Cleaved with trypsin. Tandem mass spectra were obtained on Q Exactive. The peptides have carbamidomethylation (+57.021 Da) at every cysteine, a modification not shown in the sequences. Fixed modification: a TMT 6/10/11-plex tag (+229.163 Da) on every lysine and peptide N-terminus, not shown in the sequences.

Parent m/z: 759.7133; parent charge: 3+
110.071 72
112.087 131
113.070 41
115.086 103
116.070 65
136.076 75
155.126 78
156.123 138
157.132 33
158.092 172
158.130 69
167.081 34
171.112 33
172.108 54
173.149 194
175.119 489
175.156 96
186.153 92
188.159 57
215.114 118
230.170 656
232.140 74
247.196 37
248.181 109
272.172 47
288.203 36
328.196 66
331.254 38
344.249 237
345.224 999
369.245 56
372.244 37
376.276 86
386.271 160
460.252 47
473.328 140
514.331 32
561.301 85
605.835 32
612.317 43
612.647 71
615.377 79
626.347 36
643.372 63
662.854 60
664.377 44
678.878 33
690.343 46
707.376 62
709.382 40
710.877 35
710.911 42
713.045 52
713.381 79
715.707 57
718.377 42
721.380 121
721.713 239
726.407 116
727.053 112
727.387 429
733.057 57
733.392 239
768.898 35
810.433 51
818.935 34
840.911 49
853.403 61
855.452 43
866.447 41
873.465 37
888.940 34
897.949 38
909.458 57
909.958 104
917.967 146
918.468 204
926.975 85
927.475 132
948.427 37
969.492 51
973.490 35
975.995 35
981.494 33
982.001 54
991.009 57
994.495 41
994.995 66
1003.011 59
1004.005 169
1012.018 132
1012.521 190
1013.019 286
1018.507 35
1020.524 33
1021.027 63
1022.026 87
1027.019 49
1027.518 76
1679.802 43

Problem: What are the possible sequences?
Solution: RQET[+79.9663]ENKYETDLGR
Estimated probability: 99%

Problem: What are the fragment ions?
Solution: y1 = 175.119, y2 = 232.140, y3 = 345.224, y4 = 460.252, y5 = 561.301, y6 = 690.343, y7 = 853.403, y8 2+ = 605.835, y9 2+ = 662.854, b1 = 386.271, b2 = 514.331, b3 = 643.372, y1-NH3 = 158.092, y2-NH3 = 215.114, y3-NH3 = 328.196, y10-H2O 2+ = 718.377, y11-H3PO4 2+ = 768.898, b3-NH3 = 626.347, b4-H3PO4 = 726.407, b5-H3PO4 = 855.452, b6-H3PO4 = 969.492, b11-H3PO4 2+ = 917.967, a3 = 615.377, prec-H3PO4 3+ = 727.053, immonium R-NH3 = 112.087, immonium Y = 136.076, whole tag = 230.170, b11-H3PO4 2+ isotope = 918.468

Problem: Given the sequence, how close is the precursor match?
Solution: m/z calculated: 759.7141. Resulting error: -1.0 ppm.

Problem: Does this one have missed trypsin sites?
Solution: 2 found, after R1 and K7.

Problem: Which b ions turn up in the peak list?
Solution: b1, b2 and b3.

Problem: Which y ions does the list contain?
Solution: y1, y2, y3, y4, y5, y6, y7, y8 and y9.